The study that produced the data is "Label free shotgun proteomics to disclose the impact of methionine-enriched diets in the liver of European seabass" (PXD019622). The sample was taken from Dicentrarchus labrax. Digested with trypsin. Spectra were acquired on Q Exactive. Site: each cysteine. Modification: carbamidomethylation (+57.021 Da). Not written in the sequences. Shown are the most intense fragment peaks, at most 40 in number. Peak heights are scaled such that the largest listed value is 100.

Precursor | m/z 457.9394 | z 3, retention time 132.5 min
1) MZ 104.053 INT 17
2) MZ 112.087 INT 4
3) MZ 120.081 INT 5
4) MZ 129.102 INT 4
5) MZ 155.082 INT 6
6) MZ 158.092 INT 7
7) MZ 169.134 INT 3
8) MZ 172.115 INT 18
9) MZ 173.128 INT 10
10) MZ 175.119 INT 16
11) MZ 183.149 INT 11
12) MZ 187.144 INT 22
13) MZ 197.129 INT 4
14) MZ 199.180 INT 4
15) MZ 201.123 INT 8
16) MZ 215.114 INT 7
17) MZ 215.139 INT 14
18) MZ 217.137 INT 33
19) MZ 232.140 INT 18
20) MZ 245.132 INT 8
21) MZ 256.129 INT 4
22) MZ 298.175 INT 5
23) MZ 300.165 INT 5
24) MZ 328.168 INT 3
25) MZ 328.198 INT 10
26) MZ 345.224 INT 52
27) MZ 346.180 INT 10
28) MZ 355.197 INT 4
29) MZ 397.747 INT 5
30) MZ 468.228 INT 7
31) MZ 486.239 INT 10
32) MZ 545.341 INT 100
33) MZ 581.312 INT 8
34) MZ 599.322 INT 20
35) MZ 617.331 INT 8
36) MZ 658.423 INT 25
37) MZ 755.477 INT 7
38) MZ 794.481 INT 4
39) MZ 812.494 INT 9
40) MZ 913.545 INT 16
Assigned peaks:
104.053: M immonium
112.087: R-NH3 immonium
155.082: internal GP
158.092: y1-NH3
173.128: internal LS-CO
175.119: y1
187.144: internal LT-CO
197.129: internal LT-H2O
201.123: internal LS
215.114: y2-NH3
215.139: internal LT
217.137: a2
232.140: y2
245.132: b2
256.129: internal TGP
298.175: internal PLS
328.168: b3-H2O
328.198: y3-NH3
345.224: y3
346.180: b3
355.197: internal GPLS
397.747: y8-H2O^2+
545.341: y5
599.322: b6-H2O
617.331: b6
658.423: y6
755.477: y7
794.481: y8-H2O
812.494: y8
913.545: y9
Match: MLTLTGPLSIIGR [99%]
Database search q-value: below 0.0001
Source protein: Superoxide dismutase [Cu-Zn] (sod1, A0A8P4KCX6)